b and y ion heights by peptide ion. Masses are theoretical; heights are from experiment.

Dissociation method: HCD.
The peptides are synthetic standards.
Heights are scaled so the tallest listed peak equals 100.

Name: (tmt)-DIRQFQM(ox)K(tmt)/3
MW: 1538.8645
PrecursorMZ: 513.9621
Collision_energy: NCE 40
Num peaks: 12
307.695 33 b3^2+
345.197 100 b1
371.724 11 b4^2+
376.276 40 y1
445.258 11 b5^2+
458.281 24 b2
509.288 35 b6^2+
523.311 8 y2
598.345 24 y7^2+
614.382 13 b3
651.370 24 y3
889.509 3 b5

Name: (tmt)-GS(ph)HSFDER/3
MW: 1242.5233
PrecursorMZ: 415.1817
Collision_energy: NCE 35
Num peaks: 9
175.119 35 y1
283.632 1 y4^2+
287.192 8 b1
296.128 6 b3^2+
304.162 100 y2
339.644 2 b4^2+
419.188 24 y3
566.257 21 y4
653.289 34 y5

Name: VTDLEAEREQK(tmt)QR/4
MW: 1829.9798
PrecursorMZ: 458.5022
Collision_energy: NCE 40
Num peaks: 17
175.119 71 y1
201.123 70 b2
303.178 5 y2
330.721 4 y3^2+
358.551 19 y6^3+
394.751 16 y4^2+
425.244 37 y8^3+
459.272 22 y5^2+
468.258 11 y9^3+
505.953 100 y10^3+
537.323 8 y6^2+
544.295 47 y11^3+
577.978 66 y12^3+
637.362 18 y8^2+
701.884 22 y9^2+
758.426 15 y10^2+
815.939 11 y11^2+

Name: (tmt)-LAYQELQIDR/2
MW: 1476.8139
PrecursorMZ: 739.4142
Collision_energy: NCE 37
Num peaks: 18
175.119 100 y1
290.146 8 y2
343.254 49 b1
403.230 7 y3
414.291 44 b2
531.289 7 y4
577.355 29 b3
644.373 26 y5
705.413 28 b4
773.415 8 y6
834.456 59 b5
901.474 11 y7
947.540 21 b6
1064.537 18 y8
1075.599 14 b7
1135.574 36 y9
1188.683 2 b8
1303.710 13 b9

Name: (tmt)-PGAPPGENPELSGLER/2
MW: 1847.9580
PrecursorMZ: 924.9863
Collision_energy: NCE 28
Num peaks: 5
175.119 10 y1
384.244 10 b2
455.282 100 b3
697.849 20 y13^2+
1394.691 20 y13

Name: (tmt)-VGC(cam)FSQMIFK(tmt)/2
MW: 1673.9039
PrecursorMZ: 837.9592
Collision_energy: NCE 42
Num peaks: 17
329.239 79 b1
376.276 100 y1
386.260 41 b2
523.344 91 y2
546.291 62 b3
636.428 36 y3
693.359 30 b4
767.469 21 y4
780.391 33 b5
895.527 8 y5
908.450 78 b6
982.559 11 y6
1039.490 45 b7
1129.628 4 y7
1152.574 13 b8
1299.643 4 b9
1346.680 6 y9

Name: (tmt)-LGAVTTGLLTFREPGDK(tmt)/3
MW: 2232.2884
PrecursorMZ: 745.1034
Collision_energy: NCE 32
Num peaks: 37
323.192 5 y4^2+
343.254 58 b1
376.276 100 y1
400.276 15 b2
465.764 3 y6^2+
471.313 38 b3
491.303 3 y2
539.298 6 y7^2+
548.324 11 y3
570.381 28 b4
589.822 5 y8^2+
645.377 83 y4
671.429 16 b5
730.445 46 b12^2+
731.417 12 y11^2+
772.477 11 b6
774.419 24 y5
781.941 12 y12^2+
794.967 16 b13^2+
829.498 36 b7
832.464 22 y13^2+
843.493 3 b14^2+
881.999 16 y14^2+
917.517 9 y15^2+
929.517 62 b16^2+
930.521 18 y6
942.582 32 b8
946.028 61 y16^2+
1055.666 15 b9
1077.589 3 y7
1156.714 8 b10
1178.637 5 y8
1291.721 5 y9
1404.805 3 y10
1461.826 5 y11
1562.874 4 y12
1663.922 6 y13